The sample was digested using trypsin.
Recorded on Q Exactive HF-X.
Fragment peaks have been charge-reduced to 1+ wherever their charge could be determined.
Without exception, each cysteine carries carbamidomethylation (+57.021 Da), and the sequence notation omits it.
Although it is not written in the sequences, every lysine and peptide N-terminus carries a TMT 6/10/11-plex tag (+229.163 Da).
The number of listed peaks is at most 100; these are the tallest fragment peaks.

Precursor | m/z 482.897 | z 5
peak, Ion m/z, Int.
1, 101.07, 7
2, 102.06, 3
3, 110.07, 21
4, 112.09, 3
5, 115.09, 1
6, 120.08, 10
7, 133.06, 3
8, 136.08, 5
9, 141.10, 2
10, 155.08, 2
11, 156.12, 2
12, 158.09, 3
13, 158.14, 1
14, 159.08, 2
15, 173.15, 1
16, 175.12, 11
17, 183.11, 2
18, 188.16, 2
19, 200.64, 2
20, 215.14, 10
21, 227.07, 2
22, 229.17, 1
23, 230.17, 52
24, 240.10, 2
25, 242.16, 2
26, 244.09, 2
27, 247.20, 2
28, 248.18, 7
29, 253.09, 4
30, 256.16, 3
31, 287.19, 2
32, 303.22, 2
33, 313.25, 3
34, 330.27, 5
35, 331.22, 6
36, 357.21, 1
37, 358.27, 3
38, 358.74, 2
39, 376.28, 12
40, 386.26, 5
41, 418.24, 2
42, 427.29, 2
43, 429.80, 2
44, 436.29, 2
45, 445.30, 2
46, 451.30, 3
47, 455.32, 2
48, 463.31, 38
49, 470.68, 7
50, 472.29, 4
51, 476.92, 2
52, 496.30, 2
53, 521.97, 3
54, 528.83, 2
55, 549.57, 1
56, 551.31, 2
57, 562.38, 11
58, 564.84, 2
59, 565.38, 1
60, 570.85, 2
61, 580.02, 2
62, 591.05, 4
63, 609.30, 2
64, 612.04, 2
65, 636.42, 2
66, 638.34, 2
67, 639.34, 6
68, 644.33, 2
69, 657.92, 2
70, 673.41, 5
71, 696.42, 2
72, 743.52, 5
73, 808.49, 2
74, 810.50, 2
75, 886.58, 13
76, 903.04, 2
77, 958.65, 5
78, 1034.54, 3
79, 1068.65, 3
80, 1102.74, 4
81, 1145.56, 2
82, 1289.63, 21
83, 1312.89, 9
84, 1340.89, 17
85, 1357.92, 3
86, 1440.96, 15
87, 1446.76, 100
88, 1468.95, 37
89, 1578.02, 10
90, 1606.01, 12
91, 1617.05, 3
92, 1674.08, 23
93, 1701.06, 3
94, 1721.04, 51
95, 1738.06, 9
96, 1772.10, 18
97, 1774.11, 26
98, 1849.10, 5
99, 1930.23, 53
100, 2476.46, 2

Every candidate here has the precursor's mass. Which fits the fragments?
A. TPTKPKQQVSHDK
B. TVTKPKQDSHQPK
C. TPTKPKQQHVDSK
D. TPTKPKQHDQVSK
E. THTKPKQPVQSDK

It's D: TPTKPKQHDQVSK. How many b and y ions does each candidate match? 5 for A, 2 for B, 6 for C, 10 for D and 3 for E.

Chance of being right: 0.99
Peak identities: y1 = 376.28 | y2 = 463.31 | y3 = 562.38 | b1 = 331.22 | b4 = 886.58 | b6 = 1340.89 | b7 = 1468.95 | b8 = 1606.01 | b9 = 1721.04 | b10 = 1849.10 | y1-H2O = 358.27 | y2-H2O = 445.30 | y4-NH3 = 673.41 | a1 = 303.22 | a6 = 1312.89 | a7 = 1440.96 | a8 = 1578.02 | imm. Q = 101.07 | imm. H = 110.07 | intact tag = 230.17